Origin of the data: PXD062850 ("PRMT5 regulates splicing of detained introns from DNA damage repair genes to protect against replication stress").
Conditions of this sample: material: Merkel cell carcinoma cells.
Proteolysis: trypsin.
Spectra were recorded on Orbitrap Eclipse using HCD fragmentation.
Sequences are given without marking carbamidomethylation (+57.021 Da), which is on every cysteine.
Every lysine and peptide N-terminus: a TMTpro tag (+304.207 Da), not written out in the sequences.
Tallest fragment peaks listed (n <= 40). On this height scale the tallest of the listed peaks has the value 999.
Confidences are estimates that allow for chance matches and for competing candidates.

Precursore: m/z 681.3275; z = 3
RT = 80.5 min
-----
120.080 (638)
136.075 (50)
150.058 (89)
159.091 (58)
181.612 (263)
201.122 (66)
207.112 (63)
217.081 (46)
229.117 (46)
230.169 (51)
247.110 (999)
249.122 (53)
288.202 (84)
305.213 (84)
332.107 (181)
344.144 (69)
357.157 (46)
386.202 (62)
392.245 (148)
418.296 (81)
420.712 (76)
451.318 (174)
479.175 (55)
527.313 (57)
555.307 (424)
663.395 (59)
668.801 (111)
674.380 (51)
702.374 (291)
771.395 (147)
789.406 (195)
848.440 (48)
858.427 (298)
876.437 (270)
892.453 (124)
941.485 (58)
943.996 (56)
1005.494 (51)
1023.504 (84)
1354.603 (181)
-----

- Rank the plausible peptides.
  SYFSSFTDDIISQPM
Certainty: confident

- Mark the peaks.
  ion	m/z
y2	247.110
immonium F	120.080
b2	555.307
b5-18	858.427
b3	702.374
b5	876.437
b4	789.406
int(TDD)	332.107
b9	1354.603
b1	392.245
b4-18	771.395
y1	150.058
intact tag	305.213
b6	1023.504
int(DDI)	344.144
int(IS)	201.122
a2	527.313
int(FTDD)	479.175
int(FT)	249.122
a3	674.380
b6-18	1005.494
immonium Y	136.075
a5	848.440
int(TD)	217.081
int(DI)	229.117
y3-18	357.157

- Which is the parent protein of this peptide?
  Mitochondrial import receptor subunit TOM70 (TOMM70, O94826), residues 259 to 273.

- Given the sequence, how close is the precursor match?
  Against the calculated m/z of 681.3298, the error is -3.3 ppm.

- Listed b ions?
  b1, b2, b3, b4, b5, b6 and b9.

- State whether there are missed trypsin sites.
  No missed sites.